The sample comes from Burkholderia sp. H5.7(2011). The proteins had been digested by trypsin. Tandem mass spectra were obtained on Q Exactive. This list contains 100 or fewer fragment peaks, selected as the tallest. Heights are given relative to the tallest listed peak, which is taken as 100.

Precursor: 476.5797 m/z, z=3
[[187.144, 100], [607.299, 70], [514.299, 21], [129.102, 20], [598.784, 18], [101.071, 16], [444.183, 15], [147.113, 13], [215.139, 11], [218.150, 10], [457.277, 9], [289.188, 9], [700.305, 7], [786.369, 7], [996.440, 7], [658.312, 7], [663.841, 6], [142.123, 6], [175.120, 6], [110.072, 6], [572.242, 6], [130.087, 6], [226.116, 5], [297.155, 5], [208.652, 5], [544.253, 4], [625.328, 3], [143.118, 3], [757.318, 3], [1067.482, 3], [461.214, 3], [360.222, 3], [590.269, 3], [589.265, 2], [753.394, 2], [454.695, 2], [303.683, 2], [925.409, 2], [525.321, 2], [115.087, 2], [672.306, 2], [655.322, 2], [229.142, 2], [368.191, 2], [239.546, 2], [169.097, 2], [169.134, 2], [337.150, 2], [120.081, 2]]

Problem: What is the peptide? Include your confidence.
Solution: TIGRDDQQGPAAAK, firm, 99%

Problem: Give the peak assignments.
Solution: 101.07 immonium Q | 129.10 y1-H2O | 130.09 y1-NH3 | 147.11 y1 | 169.10 int(PA) | 187.14 a2 | 215.14 b2 | 218.15 y2 | 226.12 int(GPA) | 229.14 y5 2+ | 289.19 y3 | 297.16 int(GPAA) | 360.22 y4 | 444.18 int(GRDD) | 457.28 y5 | 514.30 y6 | 598.78 y12-NH3 2+ | 607.30 y12 2+ | 625.33 y7-NH3 | 655.32 y13-NH3 2+ | 658.31 b6 | 663.84 y13 2+ | 753.39 y8-NH3 | 786.37 b7

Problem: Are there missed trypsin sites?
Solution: 1 (after R4).